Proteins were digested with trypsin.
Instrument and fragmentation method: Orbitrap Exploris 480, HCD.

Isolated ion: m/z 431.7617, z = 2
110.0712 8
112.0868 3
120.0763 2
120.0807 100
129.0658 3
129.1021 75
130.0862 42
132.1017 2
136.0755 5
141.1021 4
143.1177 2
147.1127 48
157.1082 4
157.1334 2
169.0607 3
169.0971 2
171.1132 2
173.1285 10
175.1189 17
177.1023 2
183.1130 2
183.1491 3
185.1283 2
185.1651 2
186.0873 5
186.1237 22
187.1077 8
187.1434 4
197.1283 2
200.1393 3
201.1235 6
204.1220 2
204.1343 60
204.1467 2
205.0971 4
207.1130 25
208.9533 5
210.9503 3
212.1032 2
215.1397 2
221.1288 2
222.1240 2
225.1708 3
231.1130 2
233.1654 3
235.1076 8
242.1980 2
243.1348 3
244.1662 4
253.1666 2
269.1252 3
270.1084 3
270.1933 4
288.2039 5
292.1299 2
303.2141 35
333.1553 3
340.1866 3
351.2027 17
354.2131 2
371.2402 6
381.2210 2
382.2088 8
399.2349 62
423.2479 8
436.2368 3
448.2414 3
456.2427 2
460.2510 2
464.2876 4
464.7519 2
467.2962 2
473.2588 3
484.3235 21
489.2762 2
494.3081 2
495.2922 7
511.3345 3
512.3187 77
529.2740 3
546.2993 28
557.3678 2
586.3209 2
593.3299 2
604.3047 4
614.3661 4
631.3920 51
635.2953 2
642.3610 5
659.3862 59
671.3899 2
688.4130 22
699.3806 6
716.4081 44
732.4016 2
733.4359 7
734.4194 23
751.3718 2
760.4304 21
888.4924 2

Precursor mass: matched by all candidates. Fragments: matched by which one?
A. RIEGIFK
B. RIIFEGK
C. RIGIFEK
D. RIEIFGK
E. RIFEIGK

Answer: D

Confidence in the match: 0.99
Peak assignments:
120.0807 imm. F
512.3187 b_4
129.1021 y_1-H2O
399.2349 b_3
204.1343 y_2
659.3862 b_5
631.3920 a_5
147.1127 y_1
716.4081 b_6
130.0862 y_1-NH3
186.1237 y_2-H2O
688.4130 a_6
484.3235 a_4
351.2027 y_3
187.1077 y_2-NH3
382.2088 b_3-NH3
423.2479 parent-NH3 2+
495.2922 b_4-NH3
371.2402 a_3
699.3806 b_6-NH3
642.3610 b_5-NH3
205.0971 internal FG
464.2876 y_4
270.1933 b_2
112.0868 imm. R-NH3
243.1348 internal IE
177.1023 internal FG-CO
215.1397 internal IE-CO
242.1980 a_2
593.3299 y_5
253.1666 b_2-NH3
494.3081 b_4-H2O
381.2210 b_3-H2O